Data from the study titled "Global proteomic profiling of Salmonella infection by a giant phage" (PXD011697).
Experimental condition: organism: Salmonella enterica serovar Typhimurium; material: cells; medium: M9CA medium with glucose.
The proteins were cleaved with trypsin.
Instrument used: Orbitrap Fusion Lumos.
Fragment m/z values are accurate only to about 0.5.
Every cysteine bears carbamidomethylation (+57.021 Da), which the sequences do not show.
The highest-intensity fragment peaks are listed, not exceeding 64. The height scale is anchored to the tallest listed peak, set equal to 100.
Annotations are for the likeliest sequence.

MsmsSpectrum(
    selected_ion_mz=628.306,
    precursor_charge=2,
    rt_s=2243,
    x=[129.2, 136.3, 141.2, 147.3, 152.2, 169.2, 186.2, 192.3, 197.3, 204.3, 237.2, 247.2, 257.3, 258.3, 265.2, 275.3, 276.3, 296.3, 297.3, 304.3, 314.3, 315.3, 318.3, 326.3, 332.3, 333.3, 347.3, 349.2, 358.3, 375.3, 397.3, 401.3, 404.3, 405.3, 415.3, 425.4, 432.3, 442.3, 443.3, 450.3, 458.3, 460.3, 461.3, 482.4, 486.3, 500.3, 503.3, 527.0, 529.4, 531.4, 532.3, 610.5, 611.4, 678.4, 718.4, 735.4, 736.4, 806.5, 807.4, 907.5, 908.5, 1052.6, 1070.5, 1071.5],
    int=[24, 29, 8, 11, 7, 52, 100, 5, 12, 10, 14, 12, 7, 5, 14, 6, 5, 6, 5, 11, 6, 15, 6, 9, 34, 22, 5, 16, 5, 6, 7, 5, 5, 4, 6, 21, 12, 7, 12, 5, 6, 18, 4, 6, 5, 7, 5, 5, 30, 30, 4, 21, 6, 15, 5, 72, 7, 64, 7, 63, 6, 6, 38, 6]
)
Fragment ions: 147.3 y1 | 275.3 y2 | 332.3 y3 | 460.3 y4 | 531.4 y5 | 678.4 y6 | 735.4 y7 | 806.5 y8 | 907.5 y9 | 1070.5 y10 | 186.2 b2 | 349.2 b3 | 450.3 b4 | 129.2 y1-H2O | 257.3 y2-H2O | 314.3 y3-H2O | 315.3 y3-NH3 | 442.3 y4-H2O | 443.3 y4-NH3 | 718.4 y7-NH3 | 1052.6 y10-H2O | 169.2 b2-NH3 | 432.3 b4-H2O | 503.3 b5-H2O | 136.3 imm(Y) | 461.3 y4 M+1 | 532.3 y5 M+1 | 736.4 y7 M+1 | 807.4 y8 M+1 | 908.5 y9 M+1 | 1071.5 y10 M+1
Candidates:
1) GQYTAGFAQGQK - almost certain, 99%
Mods: none
Formula: C55H82N16O18
Monoisotopic mass: 1254.5993 Da
Explained intensity: 70%
Cleavages seen: 10 of 11
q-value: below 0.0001
Residues the ladder does not order: G1-Q2